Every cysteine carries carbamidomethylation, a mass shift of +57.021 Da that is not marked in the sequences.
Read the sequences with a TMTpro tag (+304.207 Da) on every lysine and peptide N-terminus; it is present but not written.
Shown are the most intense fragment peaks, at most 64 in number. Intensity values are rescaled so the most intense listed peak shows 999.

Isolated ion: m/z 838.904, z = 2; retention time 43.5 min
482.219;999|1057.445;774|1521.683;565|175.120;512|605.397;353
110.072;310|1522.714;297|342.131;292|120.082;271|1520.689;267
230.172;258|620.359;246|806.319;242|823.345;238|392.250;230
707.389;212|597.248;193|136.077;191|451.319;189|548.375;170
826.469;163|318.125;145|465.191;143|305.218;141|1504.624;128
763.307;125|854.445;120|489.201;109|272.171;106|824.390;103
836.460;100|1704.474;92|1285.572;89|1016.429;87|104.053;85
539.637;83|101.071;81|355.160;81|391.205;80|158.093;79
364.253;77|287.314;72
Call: SLDSFPEDFCR
Estimated confidence: 99%
Modified residues: only the fixed ones
Theoretical neutral mass: 1675.7837 Da
Explained intensity: 56%
Source protein: N-terminal kinase-like protein (Scyl1, Q9EQC5)
Residues: 300-310
Peak assignments: 175.120 is y_1; 482.219 is y_3; 597.248 is y_4; 823.345 is y_6; 1057.445 is y_8; 1285.572 is y_10; 392.250 is b_1; 620.359 is b_3; 707.389 is b_4; 158.093 is y_1-NH3; 318.125 is y_2-NH3; 465.191 is y_3-NH3; 806.319 is y_6-NH3; 836.460 is b_5-H2O; 364.253 is a_1; 342.131 is int. PED; 489.201 is int. FPED; 120.082 is imm. F; 305.218 is tag ion

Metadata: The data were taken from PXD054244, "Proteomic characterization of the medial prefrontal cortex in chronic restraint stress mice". The sample derives from Mus musculus. Chronic restraint stress was used to model depression in mice, and proteins of the medial prefrontal cortex were compared between stressed and control mice by TMT-labelled quantitative proteomics. Differential proteins were analysed for functional enrichment, pointing to synaptic function, autophagy and Wnt2b/beta-catenin signalling. Medial prefrontal cortex lysed in SDS buffer with protease inhibitors, reduced with DTT, alkylated with iodoacetamide, acetone precipitated, digested, TMT labelled; LC-MS/MS on Orbitrap Fusion Lumos. Sample details: material: medial prefrontal cortex. Peptides were generated by digestion with trypsin. Spectra were acquired on Orbitrap Fusion Lumos.